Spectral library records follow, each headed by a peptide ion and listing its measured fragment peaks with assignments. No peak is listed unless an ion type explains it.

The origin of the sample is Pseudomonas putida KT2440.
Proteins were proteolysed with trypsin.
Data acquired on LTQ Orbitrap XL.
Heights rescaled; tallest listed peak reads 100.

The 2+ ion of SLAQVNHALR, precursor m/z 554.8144
  173.128(100) a2
  86.097(57) imm. L/I
  201.123(52) b2
  454.757(41) y8++
  175.118(32) y1
  908.503(27) y8
  110.072(26) imm. H
  158.092(26) y1-NH3
  709.404(22) y6
  610.340(19) y5
  101.071(19) imm. Q
  84.045(10) imm. Q-NH3
  837.460(5) y7
  200.101(5) int(AQ)
  87.055(5) imm. N
Confidence: 99%

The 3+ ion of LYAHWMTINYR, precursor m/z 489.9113
  136.075(100) imm. Y
  983.475(59) y7
  209.103(43) int(AH)
  110.071(33) imm. H
  666.356(33) y5
  797.396(30) y6
  452.224(24) y3
  560.769(23) y8++
  249.159(21) a2
  372.165(18) int(YAH)
  565.309(15) y4
  159.091(11) imm. W
  175.119(8) y1
  677.816(6) y10++
  181.108(5) int(AH-CO)
  324.143(5) int(HW)
  395.180(3) int(AHW)
Confidence: 99%